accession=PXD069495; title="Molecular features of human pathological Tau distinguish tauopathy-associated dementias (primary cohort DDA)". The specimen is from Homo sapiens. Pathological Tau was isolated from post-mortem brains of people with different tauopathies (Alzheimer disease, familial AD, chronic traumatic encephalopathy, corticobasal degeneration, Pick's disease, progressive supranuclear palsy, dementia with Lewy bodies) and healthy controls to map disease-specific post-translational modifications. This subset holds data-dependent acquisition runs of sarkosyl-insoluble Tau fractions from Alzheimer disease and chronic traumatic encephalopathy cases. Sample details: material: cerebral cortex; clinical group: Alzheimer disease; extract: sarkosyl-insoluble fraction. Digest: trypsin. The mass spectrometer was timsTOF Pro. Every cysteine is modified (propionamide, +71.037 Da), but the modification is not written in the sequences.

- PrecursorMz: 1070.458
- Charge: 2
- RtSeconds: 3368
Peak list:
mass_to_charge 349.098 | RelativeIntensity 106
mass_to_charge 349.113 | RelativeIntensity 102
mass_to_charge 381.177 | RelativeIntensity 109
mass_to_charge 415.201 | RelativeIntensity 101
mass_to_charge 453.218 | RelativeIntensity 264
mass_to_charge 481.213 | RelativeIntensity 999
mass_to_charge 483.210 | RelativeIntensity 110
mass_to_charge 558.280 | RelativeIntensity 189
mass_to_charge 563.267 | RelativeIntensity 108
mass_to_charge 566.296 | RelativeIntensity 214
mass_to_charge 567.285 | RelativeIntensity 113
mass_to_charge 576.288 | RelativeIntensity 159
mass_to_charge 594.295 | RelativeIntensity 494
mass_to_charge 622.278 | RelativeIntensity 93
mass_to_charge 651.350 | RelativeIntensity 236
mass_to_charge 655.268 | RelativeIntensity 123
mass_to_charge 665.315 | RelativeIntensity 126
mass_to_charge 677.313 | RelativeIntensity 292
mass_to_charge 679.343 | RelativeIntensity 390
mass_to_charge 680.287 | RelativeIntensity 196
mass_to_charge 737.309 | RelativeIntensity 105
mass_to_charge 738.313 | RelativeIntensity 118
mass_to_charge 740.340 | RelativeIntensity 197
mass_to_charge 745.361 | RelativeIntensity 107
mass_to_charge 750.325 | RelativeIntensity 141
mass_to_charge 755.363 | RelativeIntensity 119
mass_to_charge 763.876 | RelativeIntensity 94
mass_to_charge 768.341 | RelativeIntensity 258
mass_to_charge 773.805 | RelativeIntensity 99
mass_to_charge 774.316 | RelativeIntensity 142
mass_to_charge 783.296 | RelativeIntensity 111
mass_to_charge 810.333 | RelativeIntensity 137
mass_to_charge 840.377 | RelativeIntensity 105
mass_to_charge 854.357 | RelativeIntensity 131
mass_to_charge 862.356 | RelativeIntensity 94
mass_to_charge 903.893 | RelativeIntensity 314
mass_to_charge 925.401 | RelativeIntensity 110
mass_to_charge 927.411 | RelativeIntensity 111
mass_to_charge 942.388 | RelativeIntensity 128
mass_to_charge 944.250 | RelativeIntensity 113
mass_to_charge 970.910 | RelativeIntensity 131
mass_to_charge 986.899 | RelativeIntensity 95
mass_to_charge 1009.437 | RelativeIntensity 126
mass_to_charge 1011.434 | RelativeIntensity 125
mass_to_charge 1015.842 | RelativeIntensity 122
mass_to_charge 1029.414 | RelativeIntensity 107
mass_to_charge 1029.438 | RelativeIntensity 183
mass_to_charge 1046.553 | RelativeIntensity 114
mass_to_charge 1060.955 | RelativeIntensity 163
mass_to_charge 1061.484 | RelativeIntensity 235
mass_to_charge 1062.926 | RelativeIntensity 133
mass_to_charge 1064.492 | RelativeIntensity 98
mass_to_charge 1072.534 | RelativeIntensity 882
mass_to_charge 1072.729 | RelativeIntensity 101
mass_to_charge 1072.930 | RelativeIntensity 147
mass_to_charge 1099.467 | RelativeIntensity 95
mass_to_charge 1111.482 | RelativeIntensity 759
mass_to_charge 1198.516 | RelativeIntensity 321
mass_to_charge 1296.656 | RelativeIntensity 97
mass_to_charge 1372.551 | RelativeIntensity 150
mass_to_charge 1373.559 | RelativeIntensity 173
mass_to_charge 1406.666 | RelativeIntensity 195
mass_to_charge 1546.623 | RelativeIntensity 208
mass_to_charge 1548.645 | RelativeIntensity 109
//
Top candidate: TTMFICCSPSSYNDAETK
ID confidence: 0.99
Formula: C89H138N22O33S3 | Calculated mass: 2138.8959 Da | Bond coverage: 10 of 17 | Protein match: Kinesin heavy chain isoform 5A (KIF5A, Q12840) | Measured neutral mass: 2138.901 Da | Order not shown by the fragments: T1-M3, P9-S10, D14-K18
Ions assigned: 481.213 b4, 1111.482 y10, 594.295 b5, 1198.516 y11, 903.893 y15²⁺, 677.313 y6, 453.218 a4, 768.341 b6, 1546.623 y13, 1373.559 y12 M+1, 576.288 b5-H2O, 1372.551 y12, 750.325 b6-H2O, 942.388 b7, 1011.434 y17-NH3²⁺, 927.411 y8, 563.267 y5, 1029.414 b8, 349.098 internal CC, 840.377 y7, 773.805 y13²⁺